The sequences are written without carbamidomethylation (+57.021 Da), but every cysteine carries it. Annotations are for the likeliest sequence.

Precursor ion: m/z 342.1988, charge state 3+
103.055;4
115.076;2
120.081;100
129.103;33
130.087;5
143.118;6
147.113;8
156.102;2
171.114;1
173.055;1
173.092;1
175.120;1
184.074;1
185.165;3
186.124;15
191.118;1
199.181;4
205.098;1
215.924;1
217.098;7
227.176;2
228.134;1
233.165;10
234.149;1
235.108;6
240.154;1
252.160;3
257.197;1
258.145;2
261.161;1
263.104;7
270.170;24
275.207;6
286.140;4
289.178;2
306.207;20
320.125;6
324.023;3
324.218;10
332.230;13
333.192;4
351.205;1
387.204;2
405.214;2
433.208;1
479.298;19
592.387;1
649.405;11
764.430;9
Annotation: 147.11 = y1+ +K, 275.21 = y2+ +K, 332.23 = y3+ +G, 479.30 = y4+ +F, 240.15 = y4++, 592.39 = y5+ +L, 649.41 = y6+ +G, 764.43 = y7+ +D, 261.16 = b2+ +LF, 433.21 = b4+ +DG, 129.10 = y1-H2O+, 130.09 = y1-NH3+, 257.20 = y2-H2O+, 233.17 = a2+, 405.21 = a4+, 143.12 = internal GL-CO, 171.11 = internal GL, 173.06 = internal DG, 186.12 = internal GK, 205.10 = internal FG, 235.11 = internal FD-CO, 263.10 = internal FD, 286.14 = internal DGL, 320.13 = internal FDG, 333.19 = internal FGK, 120.08 = immonium F
Suggested sequence: LFDGLFGKK 0.99
PTMs: none; Calculated monoisotopic mass: 1023.5753 Da; Intensity explained: 74%; Backbone bonds with an ion: 7 of 8; Protein: ADP-ribosylation factor (NCU08340, Q7RVM2); Species: Neurospora crassa; Observed mass: 1023.575 Da

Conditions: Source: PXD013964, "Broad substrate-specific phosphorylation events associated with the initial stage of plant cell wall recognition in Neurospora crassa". This one is from Neurospora crassa. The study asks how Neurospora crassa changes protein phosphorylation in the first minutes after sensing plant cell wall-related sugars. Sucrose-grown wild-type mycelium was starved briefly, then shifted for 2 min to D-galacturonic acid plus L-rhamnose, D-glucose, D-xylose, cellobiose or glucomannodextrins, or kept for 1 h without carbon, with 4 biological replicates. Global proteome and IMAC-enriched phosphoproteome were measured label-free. The sample: strain: FGSC 2489; genotype: wild type; medium: Vogel's salts, pre-grown on 2% sucrose; treatment: cellobiose; dose: 0.5%; time: 2 minute. The proteins underwent trypsin digestion. Measured on Q Exactive.